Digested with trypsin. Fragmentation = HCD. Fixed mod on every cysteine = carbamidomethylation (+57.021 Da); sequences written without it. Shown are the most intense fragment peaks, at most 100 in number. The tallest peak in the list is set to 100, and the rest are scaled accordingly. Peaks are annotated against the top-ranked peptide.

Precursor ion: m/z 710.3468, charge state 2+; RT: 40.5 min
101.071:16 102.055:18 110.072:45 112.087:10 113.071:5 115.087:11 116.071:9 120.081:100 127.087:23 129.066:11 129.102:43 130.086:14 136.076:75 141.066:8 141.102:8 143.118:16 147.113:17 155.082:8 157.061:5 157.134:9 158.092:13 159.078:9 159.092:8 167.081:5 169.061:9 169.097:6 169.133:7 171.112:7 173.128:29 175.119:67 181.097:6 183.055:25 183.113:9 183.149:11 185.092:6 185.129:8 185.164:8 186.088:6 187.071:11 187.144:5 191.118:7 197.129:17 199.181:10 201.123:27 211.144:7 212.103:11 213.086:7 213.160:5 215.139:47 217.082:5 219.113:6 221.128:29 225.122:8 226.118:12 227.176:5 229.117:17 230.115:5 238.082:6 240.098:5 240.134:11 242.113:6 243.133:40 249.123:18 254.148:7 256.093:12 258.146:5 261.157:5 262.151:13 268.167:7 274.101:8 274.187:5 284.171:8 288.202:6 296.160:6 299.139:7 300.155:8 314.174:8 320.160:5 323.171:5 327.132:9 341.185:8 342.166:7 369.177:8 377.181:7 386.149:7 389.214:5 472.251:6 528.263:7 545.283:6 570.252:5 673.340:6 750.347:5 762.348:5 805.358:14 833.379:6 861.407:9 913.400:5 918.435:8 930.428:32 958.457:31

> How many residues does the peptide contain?
A total of 13 residues.

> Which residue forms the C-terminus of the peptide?
Residue: arginine (R).

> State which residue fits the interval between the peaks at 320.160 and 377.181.
Taking the difference yields 57.021, in agreement with glycine (G), residue mass 57.021.

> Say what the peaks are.
y1 = 175.119, y4 = 545.283, y6 = 673.340, y7 = 833.379, y8 = 930.428, b2 = 249.123, b3 = 320.160, b4 = 377.181, y1-17 = 158.092, y4-17 = 528.263, y8-17 = 913.400, b5-18 = 472.251, a2 = 221.128, GAP internal = 226.118, GIP internal = 268.167, PCGA internal = 386.149, immonium R-17 = 112.087, immonium F = 120.081

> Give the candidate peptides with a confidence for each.
TFAGIPCGAPLCR
Match probability: 99%
Other contenders: none in contention

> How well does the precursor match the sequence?
-0.6 ppm, based on a calculated m/z of 710.3472.

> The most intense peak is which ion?
The peak at m/z 120.081 comes from immonium F, that is, the immonium ion of phenylalanine.